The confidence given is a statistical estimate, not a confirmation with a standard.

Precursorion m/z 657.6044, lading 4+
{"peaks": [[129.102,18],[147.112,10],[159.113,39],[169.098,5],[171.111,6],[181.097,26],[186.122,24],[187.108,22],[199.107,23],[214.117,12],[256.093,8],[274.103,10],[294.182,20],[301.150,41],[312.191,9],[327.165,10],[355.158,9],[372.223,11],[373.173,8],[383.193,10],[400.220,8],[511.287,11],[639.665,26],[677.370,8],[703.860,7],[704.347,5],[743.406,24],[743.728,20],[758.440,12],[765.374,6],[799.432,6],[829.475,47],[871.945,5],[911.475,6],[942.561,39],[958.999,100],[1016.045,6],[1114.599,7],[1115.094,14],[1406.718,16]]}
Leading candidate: SVNVPTIPGVEKPITSDKEAAEFAK
Assignment confidence: 90%
Modified residues: none
Matched intensity: 74%
From protein: Pyruvate carboxylase (CPZ25_016565, A0A4V1GMD1)
Precursor neutral mass: 2626.388 Da
Peaks accounted for:
147.112,y1
765.374,y7
383.193,y7++
1406.718,y13
703.860,y13++
958.999,y18++
639.665,y18+++
677.370,y19+++
1114.599,y21++
743.406,y21+++
187.108,b2
301.150,b3
400.220,b4
129.102,y1-H2O
169.098,b2-H2O
159.113,a2
372.223,a4
171.111,PT-CO internal
181.097,PT-H2O internal
186.122,VN-CO internal
199.107,PT internal
214.117,VN internal
294.182,PTI-H2O internal
312.191,PTI internal
373.173,DKE internal
511.287,PGVEK internal
1115.094,y21++ isotope

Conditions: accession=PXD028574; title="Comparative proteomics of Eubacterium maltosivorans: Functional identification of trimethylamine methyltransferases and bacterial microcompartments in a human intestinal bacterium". The origin of the sample is Eubacterium maltosivorans. Eubacterium maltosivorans, a human gut bacterium, was grown on different quaternary amines (carnitine, choline, betaine) and a further condition to identify proteins such as trimethylamine methyltransferases and bacterial microcompartment proteins involved in their degradation. Each condition was done in two biological replicates and analysed by shotgun proteomics. The protease used was trypsin. MS2 spectra: HCD, acquired on Orbitrap Exploris 480.